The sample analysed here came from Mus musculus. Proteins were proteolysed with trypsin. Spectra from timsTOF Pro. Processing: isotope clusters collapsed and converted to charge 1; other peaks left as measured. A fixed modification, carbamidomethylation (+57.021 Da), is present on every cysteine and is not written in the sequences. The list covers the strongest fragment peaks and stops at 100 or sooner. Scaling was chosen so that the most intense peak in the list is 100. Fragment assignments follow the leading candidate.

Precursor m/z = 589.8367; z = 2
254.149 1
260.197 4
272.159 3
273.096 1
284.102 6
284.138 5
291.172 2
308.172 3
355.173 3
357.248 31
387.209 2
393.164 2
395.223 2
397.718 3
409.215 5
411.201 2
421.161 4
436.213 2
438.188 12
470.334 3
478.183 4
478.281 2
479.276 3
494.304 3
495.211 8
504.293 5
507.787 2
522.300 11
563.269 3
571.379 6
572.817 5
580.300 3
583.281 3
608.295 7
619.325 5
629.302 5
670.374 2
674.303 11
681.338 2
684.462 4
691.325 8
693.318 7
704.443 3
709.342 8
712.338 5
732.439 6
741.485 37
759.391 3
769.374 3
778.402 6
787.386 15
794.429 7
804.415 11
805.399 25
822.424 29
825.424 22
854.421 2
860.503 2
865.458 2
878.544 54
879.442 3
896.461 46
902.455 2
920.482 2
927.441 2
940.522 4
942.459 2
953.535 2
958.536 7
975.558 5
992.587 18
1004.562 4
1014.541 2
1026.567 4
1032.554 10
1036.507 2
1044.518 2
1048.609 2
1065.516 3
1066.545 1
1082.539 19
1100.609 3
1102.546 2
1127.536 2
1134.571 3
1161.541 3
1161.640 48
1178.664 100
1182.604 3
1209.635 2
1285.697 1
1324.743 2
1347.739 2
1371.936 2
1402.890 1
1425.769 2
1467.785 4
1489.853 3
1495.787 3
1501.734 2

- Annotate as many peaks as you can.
  260.20 (y2), 357.25 (y3), 470.33 (y4), 571.38 (y5), 684.46 (y6), 741.49 (y7), 878.54 (y8), 992.59 (y9), 438.19 (b3), 495.21 (b4), 608.30 (b5), 709.34 (b6), 355.17 (b6++), 822.42 (b7), 1032.55 (b9), 975.56 (y9-NH3), 284.10 (b2-NH3), 421.16 (b3-NH3), 478.18 (b4-NH3), 691.33 (b6-H2O), 804.42 (b7-H2O), 805.40 (b7-NH3), 902.46 (b8-NH3), 1014.54 (b9-H2O), 580.30 (a5), 794.43 (a7), 1004.56 (a9), 1178.66 (precursor), 254.15 (internal GIT-H2O), 272.16 (internal GIT), 308.17 (internal HGI)

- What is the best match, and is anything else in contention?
  - WNHGITLPLK 99%

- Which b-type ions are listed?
  b3, b4, b5, b6, b7 and b9.

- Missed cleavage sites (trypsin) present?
  There are none.

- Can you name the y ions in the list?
  y2, y3, y4, y5, y6, y7, y8 and y9.

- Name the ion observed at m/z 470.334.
  The peak at m/z 470.334 is y4: the last 4 residues (LPLK), charge 1+.